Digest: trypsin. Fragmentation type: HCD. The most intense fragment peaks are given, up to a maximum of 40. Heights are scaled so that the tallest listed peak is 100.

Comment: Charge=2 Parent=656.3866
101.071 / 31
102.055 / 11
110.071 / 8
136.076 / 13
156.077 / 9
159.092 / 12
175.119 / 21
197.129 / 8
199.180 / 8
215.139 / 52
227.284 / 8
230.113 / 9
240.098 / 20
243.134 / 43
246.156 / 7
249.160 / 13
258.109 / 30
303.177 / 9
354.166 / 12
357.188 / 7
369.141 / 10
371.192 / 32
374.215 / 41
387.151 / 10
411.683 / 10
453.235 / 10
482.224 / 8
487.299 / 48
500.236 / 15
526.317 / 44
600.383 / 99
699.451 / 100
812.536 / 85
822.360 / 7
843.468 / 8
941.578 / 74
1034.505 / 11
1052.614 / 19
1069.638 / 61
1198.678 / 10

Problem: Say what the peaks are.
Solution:
- Imm-Q, 101.07
- Imm-E, 102.06
- y1, 175.12
- a2, 215.14
- internal-EQ-CO, 230.11
- internal-EQ-H2O, 240.10
- b2, 243.13
- internal-EQ, 258.11
- y2, 303.18
- b3-NH3, 354.17
- y3-NH3, 357.19
- internal-EQE-H2O, 369.14
- b3, 371.19
- y3, 374.22
- internal-EQE, 387.15
- b4-H2O, 482.22
- y4, 487.30
- b4, 500.24
- y9-H2O(2+), 526.32
- y5, 600.38
- y6, 699.45
- y7, 812.54
- y8, 941.58
- y9-NH3, 1052.61
- y9, 1069.64
- y10, 1198.68

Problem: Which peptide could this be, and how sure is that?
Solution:
- LEQELVLLAQR (0.99)

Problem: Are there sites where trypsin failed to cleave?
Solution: No missed sites.

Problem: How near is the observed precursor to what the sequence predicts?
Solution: Calc. m/z 656.3852, error +2.2 ppm.